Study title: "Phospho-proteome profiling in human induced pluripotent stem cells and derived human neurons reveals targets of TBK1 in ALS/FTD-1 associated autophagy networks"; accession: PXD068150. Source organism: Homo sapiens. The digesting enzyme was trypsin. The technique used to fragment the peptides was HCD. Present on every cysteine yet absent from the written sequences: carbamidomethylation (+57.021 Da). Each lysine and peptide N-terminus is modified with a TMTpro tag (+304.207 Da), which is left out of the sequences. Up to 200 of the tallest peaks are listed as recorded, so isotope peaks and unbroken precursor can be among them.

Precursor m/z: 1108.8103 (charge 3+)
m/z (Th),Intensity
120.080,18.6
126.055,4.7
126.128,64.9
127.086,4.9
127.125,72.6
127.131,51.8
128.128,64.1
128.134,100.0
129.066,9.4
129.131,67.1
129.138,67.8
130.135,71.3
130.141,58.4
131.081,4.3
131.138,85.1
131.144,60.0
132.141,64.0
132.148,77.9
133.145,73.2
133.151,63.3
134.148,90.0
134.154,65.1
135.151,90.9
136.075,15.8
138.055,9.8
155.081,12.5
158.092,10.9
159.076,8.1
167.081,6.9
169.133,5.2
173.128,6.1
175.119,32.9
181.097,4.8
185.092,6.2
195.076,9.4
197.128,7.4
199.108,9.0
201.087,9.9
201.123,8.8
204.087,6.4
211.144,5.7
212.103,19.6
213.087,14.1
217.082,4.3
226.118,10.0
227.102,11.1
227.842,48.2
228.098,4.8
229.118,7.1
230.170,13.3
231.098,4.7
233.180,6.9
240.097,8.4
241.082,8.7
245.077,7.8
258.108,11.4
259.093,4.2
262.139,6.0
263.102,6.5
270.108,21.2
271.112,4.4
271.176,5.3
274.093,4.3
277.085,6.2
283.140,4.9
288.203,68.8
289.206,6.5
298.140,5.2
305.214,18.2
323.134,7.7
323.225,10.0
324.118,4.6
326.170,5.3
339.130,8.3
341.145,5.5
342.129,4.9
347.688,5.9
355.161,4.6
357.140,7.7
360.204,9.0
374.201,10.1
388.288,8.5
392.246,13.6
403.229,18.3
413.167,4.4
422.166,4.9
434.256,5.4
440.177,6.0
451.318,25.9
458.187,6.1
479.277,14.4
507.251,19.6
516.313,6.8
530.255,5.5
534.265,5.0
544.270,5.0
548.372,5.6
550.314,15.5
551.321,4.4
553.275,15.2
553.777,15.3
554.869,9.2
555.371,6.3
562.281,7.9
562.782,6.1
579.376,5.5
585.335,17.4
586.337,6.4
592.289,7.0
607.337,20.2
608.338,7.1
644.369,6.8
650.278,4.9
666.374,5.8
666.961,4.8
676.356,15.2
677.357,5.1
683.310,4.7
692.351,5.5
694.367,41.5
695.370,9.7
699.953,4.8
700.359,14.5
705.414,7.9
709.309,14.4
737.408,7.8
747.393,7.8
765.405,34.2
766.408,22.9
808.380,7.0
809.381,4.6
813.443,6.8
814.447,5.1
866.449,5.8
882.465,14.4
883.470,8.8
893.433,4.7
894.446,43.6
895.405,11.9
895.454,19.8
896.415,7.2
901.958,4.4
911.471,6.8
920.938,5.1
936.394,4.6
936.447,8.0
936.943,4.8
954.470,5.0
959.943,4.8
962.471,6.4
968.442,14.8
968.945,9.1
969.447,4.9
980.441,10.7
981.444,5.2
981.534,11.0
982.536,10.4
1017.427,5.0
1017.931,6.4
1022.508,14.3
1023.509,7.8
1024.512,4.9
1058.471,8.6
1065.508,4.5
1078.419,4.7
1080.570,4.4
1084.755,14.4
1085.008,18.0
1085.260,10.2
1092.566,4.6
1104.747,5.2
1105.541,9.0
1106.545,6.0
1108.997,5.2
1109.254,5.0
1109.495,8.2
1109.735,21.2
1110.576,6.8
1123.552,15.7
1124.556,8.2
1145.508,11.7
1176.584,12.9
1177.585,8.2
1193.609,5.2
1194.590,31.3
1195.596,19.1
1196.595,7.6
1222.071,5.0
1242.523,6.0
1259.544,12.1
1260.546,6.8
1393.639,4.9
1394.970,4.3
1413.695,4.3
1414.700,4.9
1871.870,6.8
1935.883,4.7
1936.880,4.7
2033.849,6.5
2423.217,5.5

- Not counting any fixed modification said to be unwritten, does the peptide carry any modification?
  Yes, this peptide carries oxidation on M18, phosphorylation on S21 and phosphorylation on S24.

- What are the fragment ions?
  175.119 y1 | 288.203 y2 | 403.229 y3 | 516.313 y4 | 683.310 y5 | 1078.419 y8 | 392.246 b1 | 479.277 b2 | 550.314 b3 | 607.337 b4 | 694.367 b5 | 765.405 b6 | 894.446 b7 | 1022.508 b8 | 1123.552 b9 | 1194.590 b10 | 1871.870 b17 | 158.092 y1-NH3 | 271.176 y2-NH3 | 585.335 y5-H3PO4 | 700.359 y6-H3PO4 | 813.443 y7-H3PO4 | 980.441 y8-H3PO4 | 676.356 b5-H2O | 747.393 b6-H2O | 1105.541 b9-H2O | 1176.584 b10-H2O | 666.374 a5 | 737.408 a6 | 866.449 a7 | 226.118 internal APG | 270.108 internal PGD | 341.145 internal APGD | 357.140 internal PGDS | 458.187 internal PGDST | 136.075 Imm-Y | 305.214 cleaved tag | 126.128 reporter ion | 127.125 reporter ion | 127.131 reporter ion | 128.128 reporter ion | 128.134 reporter ion | 129.131 reporter ion | 129.138 reporter ion | 130.135 reporter ion | 130.141 reporter ion | 131.138 reporter ion | 131.144 reporter ion | 132.141 reporter ion | 132.148 reporter ion | 133.145 reporter ion | 133.151 reporter ion | 134.148 reporter ion | 134.154 reporter ion | 135.151 reporter ion | 271.112 internal PGD isotope | 289.206 y2 isotope | 551.321 b3 isotope | 586.337 y5-H3PO4 isotope | 608.338 b4 isotope | 677.357 b5-H2O isotope | 695.370 b5 isotope | 766.408 b6 isotope | 814.447 y7-H3PO4 isotope | 895.454 b7 isotope | 981.444 y8-H3PO4 isotope | 1023.509 b8 isotope | 1024.512 b8 2nd isotope | 1106.545 b9-H2O isotope | 1124.556 b9 isotope | 1177.585 b10-H2O isotope | 1195.596 b10 isotope | 1196.595 b10 2nd isotope

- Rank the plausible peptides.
  SSAGSAEQTAPGDSTGYM[Oxidation]EVS[Phospho]LDS[Phospho]LDLR
Chance of being right: 0.98

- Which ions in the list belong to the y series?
  y1, y2, y3, y4, y5 and y8.

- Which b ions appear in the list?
  b1, b2, b3, b4, b5, b6, b7, b8, b9, b10 and b17.